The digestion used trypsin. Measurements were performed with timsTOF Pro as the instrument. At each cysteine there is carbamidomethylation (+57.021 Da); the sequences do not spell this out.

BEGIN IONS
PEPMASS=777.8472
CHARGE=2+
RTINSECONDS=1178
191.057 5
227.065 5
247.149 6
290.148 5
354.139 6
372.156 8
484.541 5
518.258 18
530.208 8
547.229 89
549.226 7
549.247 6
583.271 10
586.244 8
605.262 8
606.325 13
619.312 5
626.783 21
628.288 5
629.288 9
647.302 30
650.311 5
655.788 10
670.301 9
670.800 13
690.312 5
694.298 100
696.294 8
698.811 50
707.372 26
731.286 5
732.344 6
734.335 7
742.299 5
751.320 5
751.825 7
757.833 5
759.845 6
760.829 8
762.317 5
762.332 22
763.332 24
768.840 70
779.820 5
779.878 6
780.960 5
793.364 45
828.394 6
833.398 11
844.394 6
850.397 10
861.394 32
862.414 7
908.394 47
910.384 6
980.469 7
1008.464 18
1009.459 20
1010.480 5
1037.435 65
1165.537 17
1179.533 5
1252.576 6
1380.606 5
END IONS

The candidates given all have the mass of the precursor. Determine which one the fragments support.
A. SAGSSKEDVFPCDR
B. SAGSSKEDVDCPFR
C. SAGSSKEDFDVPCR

Candidate A. Tally of matched b and y ions: 18 for A, 15 for B and 13 for C.

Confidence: secure
Interpreted peaks:
- 290.148: y2+
- 547.229: y4+
- 694.298: y5+
- 793.364: y6+
- 908.394: y7+
- 1037.435: y8+
- 1165.537: y9+
- 583.271: y9++
- 1252.576: y10+
- 626.783: y10++
- 670.301: y11++
- 698.811: y12++
- 734.335: y13++
- 518.258: b6+
- 647.302: b7+
- 762.332: b8+
- 861.394: b9+
- 1008.464: b10+
- 530.208: y4-NH3+
- 372.156: b5-H2O+
- 629.288: b7-H2O+
- 833.398: a9+
- 980.469: a10+
- 768.840: prec-H2O++
- 670.800: y11++ isotope
- 1009.459: b10+ isotope